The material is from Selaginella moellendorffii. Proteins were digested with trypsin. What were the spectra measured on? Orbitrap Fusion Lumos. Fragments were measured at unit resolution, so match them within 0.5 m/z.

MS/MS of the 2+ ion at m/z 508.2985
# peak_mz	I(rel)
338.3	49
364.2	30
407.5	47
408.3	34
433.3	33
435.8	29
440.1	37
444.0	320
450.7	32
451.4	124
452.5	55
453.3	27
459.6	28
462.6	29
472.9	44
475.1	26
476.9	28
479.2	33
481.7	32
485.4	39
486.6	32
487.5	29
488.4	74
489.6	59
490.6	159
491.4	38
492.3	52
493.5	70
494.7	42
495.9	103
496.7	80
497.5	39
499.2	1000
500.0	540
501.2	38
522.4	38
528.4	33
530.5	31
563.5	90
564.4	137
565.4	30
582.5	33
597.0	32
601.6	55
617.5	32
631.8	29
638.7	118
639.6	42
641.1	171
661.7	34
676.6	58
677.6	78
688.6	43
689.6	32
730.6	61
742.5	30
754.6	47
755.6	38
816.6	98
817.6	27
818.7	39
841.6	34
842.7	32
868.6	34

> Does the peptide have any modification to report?
Negative.

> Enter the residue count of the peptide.
Peptide length = 8 residues.

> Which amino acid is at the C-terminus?
Arginine (R)

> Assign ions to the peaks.
y4+: 488.4
y5+ +E: 617.5
y6+ +L: 730.6
y7++ +R: 444.0
b4+: 528.4
b6+ +LI: 754.6
b7+ +S: 841.6
precursor-H2O++: 499.2

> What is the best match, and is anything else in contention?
{"ERLELISR": "firm, 98%"}